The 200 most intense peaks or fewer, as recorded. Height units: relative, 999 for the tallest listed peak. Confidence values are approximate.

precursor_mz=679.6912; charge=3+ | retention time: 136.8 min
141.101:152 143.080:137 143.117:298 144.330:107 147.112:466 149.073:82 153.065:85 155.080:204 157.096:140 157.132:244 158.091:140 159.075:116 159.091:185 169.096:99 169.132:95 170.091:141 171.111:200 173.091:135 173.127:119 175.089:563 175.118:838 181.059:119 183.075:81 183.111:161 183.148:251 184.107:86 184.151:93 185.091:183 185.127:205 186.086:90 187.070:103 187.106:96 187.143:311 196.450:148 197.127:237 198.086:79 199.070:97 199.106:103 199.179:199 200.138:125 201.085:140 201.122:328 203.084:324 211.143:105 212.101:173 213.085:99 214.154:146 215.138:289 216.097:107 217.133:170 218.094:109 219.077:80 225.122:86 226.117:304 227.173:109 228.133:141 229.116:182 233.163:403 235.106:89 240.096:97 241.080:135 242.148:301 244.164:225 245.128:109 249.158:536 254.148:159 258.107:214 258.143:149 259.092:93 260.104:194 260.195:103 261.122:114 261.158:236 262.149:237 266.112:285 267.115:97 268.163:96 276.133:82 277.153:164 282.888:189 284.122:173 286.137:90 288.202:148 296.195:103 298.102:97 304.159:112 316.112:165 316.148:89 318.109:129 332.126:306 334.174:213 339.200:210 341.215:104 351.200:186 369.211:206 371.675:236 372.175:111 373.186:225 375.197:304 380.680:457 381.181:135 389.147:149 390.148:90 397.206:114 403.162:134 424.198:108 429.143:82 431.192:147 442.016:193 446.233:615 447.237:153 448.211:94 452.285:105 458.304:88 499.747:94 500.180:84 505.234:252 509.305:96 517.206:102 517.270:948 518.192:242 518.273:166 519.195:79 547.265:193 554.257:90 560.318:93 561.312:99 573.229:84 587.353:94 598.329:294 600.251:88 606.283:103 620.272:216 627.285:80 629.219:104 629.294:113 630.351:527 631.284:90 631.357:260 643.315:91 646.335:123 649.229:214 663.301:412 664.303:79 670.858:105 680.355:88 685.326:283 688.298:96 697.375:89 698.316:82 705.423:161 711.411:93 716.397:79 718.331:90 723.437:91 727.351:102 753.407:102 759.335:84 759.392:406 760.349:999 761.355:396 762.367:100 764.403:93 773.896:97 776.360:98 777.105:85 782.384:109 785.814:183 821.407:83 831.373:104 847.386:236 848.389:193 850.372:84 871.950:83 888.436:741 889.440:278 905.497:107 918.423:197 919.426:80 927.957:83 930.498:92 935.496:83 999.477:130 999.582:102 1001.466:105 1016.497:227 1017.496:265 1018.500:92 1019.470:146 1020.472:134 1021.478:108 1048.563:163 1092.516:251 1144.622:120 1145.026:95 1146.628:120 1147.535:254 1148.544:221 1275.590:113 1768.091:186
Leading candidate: EGPLPQILGLTASPGTGGESR (confidence 0.99)
Molecular formula: C87H145N25O31
Theoretical neutral mass: 2036.0538 Da
Error: -1.0 ppm
Matched intensity: 22%
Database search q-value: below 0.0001
Source protein: RNA helicase (DHX58, A0A671XPU7)
Position in protein: 189-209
Taxon: Sparus aurata
Measured neutral mass: 2036.052 Da
Order not shown by the fragments: E1-G2, P5-G9, G18-E19
Ion assignments: 760.349 (y8); 175.118 (y1); 380.680 (y8 2+); 663.301 (y7); 761.355 (y8 isotope); 266.112 (b3-H2O); 505.234 (y5); 262.149 (y2); 371.675 (y8-H2O 2+); 847.386 (y9); 339.200 (internal-LPQ); 369.211 (a4); 918.423 (y10); 848.389 (y9 isotope); 284.122 (b3); 1019.470 (y11); 158.091 (y1-NH3); 381.181 (y8 2+ isotope); 1020.472 (y11 isotope); 159.075 (a2); 397.206 (b4); 372.175 (y8-H2O 2+ isotope); 1021.478 (y11 2nd isotope); 424.198 (y9 2+); 216.097 (y4-NH3 2+); 905.497 (b9); 452.285 (internal-LPQI); 1001.466 (y11-H2O); 606.283 (y6); 187.070 (b2); 267.115 (b3-H2O isotope); 509.305 (internal-PQILG); 268.163 (internal-GPL); 448.211 (y4); 643.315 (y14-NH3 2+); 919.426 (y10 isotope); 664.303 (y7 isotope)
Another precursor seems to contribute: AMEADMLQMQEELAAAER/3 at m/z 679.64, with 203.084 (b2); 304.159 (y2); 332.126 (b3); 375.197 (y3); 403.162 (b4); 446.233 (y4); 517.270 (y5); 518.192 (b5); 630.351 (y6); 649.229 (b6); 759.392 (y7); 888.436 (y8); 1016.497 (y9); 1147.535 (y10); 1275.590 (y11)

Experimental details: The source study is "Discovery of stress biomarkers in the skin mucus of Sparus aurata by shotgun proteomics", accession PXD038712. Organism(s): Sparus aurata. Conditions of this sample: material: skin mucus; treatment: repeated net-handling. Peptides were produced with trypsin as the protease. Acquisition instrument: Q Exactive.